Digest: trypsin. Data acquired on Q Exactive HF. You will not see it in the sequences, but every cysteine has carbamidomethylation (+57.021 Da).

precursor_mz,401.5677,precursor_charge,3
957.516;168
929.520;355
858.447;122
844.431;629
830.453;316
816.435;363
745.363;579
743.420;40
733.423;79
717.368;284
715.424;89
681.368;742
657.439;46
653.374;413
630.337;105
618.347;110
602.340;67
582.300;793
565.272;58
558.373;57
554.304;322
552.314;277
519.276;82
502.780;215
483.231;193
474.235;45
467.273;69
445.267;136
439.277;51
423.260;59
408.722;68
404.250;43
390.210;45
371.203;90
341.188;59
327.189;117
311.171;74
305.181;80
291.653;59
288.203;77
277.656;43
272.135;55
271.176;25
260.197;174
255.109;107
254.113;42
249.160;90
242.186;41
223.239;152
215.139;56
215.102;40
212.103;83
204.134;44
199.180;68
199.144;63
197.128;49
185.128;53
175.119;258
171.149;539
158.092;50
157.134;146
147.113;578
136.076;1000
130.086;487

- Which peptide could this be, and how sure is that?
  VVDRPNVYIK (almost certain, 99%)

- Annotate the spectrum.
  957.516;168 none
929.520;355 none
858.447;122 none
844.431;629 none
830.453;316 none
816.435;363 none
745.363;579 none
743.420;40 none
733.423;79 y6
717.368;284 none
715.424;89 none
681.368;742 b6
657.439;46 none
653.374;413 a6
630.337;105 none
618.347;110 none
602.340;67 none
582.300;793 none
565.272;58 none
558.373;57 none
554.304;322 none
552.314;277 y9++
519.276;82 none
502.780;215 y8++
483.231;193 int(DRPN)
474.235;45 int(PNVY)
467.273;69 int(RPNV)
445.267;136 y7++
439.277;51 none
423.260;59 y3
408.722;68 none
404.250;43 none
390.210;45 none
371.203;90 int(VDR)
341.188;59 b6++
327.189;117 none
311.171;74 int(PNV)
305.181;80 none
291.653;59 none
288.203;77 none
277.656;43 none
272.135;55 none
271.176;25 none
260.197;174 y2
255.109;107 none
254.113;42 none
249.160;90 none
242.186;41 y2-H2O
223.239;152 none
215.139;56 none
215.102;40 none
212.103;83 none
204.134;44 none
199.180;68 none
199.144;63 b2
197.128;49 none
185.128;53 none
175.119;258 none
171.149;539 a2
158.092;50 none
157.134;146 none
147.113;578 y1
136.076;1000 imm(Y)
130.086;487 y1-NH3
Apparently also in the isolation window: ALVDVTGK [z=2] - b2 185.128, y2 204.134, y3 305.181, y4 404.250, y5 519.276, y6 618.347